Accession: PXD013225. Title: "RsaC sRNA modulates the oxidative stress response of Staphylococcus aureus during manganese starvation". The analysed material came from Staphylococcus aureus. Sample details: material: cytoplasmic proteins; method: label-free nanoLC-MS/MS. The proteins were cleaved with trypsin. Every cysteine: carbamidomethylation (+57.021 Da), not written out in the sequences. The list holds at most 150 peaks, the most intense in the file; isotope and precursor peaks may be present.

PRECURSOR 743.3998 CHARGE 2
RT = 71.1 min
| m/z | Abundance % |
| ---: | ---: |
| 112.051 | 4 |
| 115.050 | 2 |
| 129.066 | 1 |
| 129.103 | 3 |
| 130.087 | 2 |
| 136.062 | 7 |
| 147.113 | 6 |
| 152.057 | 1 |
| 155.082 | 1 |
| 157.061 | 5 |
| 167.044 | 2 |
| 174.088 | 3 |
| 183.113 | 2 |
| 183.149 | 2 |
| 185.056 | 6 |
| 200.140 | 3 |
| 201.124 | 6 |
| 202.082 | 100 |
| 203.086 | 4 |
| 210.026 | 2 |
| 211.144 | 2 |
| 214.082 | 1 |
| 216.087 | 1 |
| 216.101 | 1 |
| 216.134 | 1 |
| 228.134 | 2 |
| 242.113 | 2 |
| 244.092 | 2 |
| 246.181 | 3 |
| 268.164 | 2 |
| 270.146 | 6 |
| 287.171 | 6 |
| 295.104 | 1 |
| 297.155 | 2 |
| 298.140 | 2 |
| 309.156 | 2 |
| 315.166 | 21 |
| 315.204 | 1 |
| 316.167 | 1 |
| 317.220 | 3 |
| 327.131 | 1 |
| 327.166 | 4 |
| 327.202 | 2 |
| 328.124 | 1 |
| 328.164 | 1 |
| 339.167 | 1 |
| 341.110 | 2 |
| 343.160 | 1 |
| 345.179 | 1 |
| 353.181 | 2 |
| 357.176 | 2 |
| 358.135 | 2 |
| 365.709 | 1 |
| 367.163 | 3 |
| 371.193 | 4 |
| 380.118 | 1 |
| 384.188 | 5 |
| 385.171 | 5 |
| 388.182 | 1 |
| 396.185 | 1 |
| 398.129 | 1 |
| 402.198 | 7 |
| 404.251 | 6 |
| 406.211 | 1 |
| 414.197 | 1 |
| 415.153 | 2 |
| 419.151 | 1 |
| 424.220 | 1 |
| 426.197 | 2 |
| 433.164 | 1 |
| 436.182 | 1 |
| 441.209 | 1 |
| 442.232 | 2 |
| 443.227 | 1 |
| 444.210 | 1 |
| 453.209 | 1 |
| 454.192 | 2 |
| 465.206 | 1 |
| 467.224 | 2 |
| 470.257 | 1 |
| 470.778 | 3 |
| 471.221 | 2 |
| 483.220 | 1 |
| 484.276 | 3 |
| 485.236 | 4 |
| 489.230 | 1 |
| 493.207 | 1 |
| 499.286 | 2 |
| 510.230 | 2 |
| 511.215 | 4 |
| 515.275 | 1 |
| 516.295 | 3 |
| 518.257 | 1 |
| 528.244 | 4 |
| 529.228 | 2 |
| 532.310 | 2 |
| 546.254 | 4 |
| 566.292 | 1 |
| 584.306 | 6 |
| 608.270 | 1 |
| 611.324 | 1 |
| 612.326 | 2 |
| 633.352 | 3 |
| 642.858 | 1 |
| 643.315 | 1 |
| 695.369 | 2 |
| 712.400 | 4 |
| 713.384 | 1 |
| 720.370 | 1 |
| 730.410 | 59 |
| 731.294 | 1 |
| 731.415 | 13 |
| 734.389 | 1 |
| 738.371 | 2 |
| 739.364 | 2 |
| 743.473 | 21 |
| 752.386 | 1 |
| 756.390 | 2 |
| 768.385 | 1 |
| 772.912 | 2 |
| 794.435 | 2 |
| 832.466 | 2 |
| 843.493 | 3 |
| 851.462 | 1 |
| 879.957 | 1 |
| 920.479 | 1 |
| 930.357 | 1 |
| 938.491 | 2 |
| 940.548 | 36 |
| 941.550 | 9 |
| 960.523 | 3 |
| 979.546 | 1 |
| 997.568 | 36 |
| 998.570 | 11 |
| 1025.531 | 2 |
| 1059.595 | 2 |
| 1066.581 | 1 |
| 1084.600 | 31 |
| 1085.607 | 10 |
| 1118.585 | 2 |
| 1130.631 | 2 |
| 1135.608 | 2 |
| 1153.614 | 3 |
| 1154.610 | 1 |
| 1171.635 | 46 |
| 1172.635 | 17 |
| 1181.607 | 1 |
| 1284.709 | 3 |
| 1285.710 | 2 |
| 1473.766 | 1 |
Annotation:
ion	m/z
y1	147.113
y2	246.181
y3	317.220
y4	404.251
y5	532.310
y6	633.352
y7	730.410
y7++	365.709
y8	843.493
y9	940.548
y9++	470.778
y10	997.568
y10++	499.286
y11	1084.600
y12	1171.635
y13	1284.709
y13++	642.858
b2	202.082
b3	315.166
b4	402.198
b5	489.230
b6	546.254
b8	756.390
y1-H2O	129.103
y1-NH3	130.087
y7-H2O	712.400
y7-NH3	713.384
y11-H2O	1066.581
y12-H2O	1153.614
b2-NH3	185.056
b3-H2O	297.155
b3-NH3	298.140
b4-H2O	384.188
b4-NH3	385.171
b5-H2O	471.221
b6-H2O	528.244
b6-NH3	529.228
b8-NH3	739.364
a2	174.088
a3	287.171
a6	518.257
parent-H2O++	734.389
GP internal	155.082
IS-H2O internal	183.113
PL-CO internal	183.149
NI-CO internal	200.140
IS internal	201.124
PL internal	211.144
NI internal	228.134
SGP internal	242.113
GPL internal	268.164
PTQ-H2O internal	309.156
PTQ internal	327.166
ISSG internal	345.179
TQSA internal	388.182
PTQS internal	414.197
PTQSA internal	485.236
PTQSAV internal	584.306
b2 isotope	203.086
b3 isotope	316.167
y7 isotope	731.415
y9 isotope	941.550
y10 isotope	998.570
y11 isotope	1085.607
y12-H2O isotope	1154.610
y12 isotope	1172.635
y13 isotope	1285.710
Sequence: SNISSGPLPTQSAVK (very strong)
Mods: none
Cleavages seen: 13 of 14
Neutral mass: 1484.785 Da
Looks chimeric with: TNQQDVATNQAVQTSKPMIR (3+), giving y4 516.295, y7 832.466, y9 1059.595, y10 1130.631